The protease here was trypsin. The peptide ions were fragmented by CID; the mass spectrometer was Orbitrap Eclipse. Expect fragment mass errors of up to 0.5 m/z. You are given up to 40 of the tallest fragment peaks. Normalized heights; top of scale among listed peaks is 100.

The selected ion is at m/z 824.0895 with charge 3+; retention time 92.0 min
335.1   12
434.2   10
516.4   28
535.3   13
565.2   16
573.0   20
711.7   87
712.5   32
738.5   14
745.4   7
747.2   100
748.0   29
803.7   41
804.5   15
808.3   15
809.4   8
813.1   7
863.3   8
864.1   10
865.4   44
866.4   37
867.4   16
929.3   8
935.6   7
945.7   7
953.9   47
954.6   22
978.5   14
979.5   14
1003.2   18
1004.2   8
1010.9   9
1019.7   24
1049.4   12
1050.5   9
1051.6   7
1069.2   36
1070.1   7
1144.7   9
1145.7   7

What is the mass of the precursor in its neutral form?
From (m/z − 1.00728) × 3 we get 2469.247 Da.

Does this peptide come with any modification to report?
Yes, a TMTpro tag on the N-terminus and carbamidomethylation on C18.

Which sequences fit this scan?
[+304.2071]-MVPTINAINYALGNEMVC[+57.0215]R (prob. 99%)

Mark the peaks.
* 335.1 = y_2
* 434.2 = y_3
* 516.4 = y_9-H2O++ or b_7++
* 535.3 = b_2
* 565.2 = y_4
* 573.0 = b_8++
* 711.7 = b_10++
* 747.2 = b_11++
* 803.7 = b_12++
* 808.3 = y_6
* 809.4 = y_6 isotope
* 813.1 = y_14++
* 865.4 = y_7
* 953.9 = b_15++
* 978.5 = y_8
* 1049.4 = y_9
* 1050.5 = y_9 isotope
* 1144.7 = b_8
* 1145.7 = b_8 isotope

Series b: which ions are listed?
b2, b8, b10, b11, b12 and b15.

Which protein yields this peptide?
RPE-retinal G protein-coupled receptor (RGR, P47804), residues 256 to 274.

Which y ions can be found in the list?
y2, y3, y4, y6, y7, y8, y9 and y14.

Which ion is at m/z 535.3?
For m/z 535.3, the assignment is b_2: the first 2 residues (MV), charge 1+.